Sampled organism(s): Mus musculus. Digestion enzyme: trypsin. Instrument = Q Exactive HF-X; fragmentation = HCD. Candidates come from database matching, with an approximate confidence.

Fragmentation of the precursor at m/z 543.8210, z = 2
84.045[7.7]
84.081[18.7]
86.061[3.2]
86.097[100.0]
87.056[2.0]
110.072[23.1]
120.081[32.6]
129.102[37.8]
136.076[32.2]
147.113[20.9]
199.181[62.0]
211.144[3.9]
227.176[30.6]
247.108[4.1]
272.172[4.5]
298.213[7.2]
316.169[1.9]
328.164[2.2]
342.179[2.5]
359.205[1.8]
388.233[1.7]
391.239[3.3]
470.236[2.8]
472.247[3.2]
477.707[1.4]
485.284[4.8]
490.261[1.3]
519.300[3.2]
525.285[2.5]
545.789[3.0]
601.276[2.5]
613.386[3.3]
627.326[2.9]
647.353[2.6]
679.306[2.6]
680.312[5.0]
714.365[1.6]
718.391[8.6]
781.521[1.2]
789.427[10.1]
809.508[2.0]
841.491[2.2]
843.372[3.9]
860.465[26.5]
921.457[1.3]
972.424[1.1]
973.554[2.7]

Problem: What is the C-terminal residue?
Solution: K = lysine.

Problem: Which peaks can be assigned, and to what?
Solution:
y1 +K: 147.113
y3 +ML: 391.239
y4 +Q: 519.300
y5 +Q: 647.353
y6 +A: 718.391
y7 +A: 789.427
y8 +A: 860.465
y9 +L: 973.554
b2 +LL: 227.176
b3 +A: 298.213
y1-H2O: 129.102
a2: 199.181
int AQQ: 328.164
int AAAQ: 342.179
Imm-Q-NH3: 84.045
Imm-K-NH3: 84.081
Imm-L/I: 86.097

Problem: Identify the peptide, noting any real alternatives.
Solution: LLAAAQQMLK
Match probability: 0.99
Runners-up: n/a

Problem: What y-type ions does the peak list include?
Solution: y1, y3, y4, y5, y6, y7, y8 and y9.